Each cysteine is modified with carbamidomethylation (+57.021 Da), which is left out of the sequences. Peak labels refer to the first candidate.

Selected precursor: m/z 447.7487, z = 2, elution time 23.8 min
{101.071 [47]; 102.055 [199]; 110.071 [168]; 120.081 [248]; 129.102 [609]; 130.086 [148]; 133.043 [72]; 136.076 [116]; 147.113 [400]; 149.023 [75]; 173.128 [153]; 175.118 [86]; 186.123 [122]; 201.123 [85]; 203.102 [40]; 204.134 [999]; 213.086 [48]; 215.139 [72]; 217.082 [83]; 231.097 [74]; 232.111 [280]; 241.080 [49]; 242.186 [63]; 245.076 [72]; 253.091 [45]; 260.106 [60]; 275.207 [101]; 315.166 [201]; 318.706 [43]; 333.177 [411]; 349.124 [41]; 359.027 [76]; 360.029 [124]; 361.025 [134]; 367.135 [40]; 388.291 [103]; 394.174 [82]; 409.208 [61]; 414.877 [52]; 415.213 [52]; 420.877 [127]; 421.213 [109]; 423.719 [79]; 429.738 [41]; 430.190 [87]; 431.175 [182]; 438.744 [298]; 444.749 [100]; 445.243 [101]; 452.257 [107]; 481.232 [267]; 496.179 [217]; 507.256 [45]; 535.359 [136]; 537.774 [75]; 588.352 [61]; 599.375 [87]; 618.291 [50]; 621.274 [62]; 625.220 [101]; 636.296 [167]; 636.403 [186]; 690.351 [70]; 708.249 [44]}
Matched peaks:
a1: 102.055
F immonium: 120.081
y1-H2O: 129.102
y1-NH3: 130.086
y1: 147.113
a2: 231.097
b2-H2O: 241.080
y2: 275.207
y5(2+): 318.706
y3: 388.291
p-H2O(2+): 438.744
y4: 535.359
y5: 636.403
Best match: EETFLKK
Confidence in the match: 99%
Next best: none
Modifications: none
Formula: C41H67N9O13
Calculated monoisotopic mass: 893.4858 Da
Precursor error: -3.3 ppm
Protein: Albumin (ALB, P02768)
Protein's organism: Homo sapiens
Measured neutral mass: 893.483 Da

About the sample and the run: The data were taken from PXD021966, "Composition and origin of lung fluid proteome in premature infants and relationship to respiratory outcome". Source organism: Homo sapiens. Experimental condition: material: tracheal aspirate; clinical group: intubated premature infant with lung injury. The peptides come from proteins digested with trypsin. Instrument: Q Exactive; fragmentation: HCD.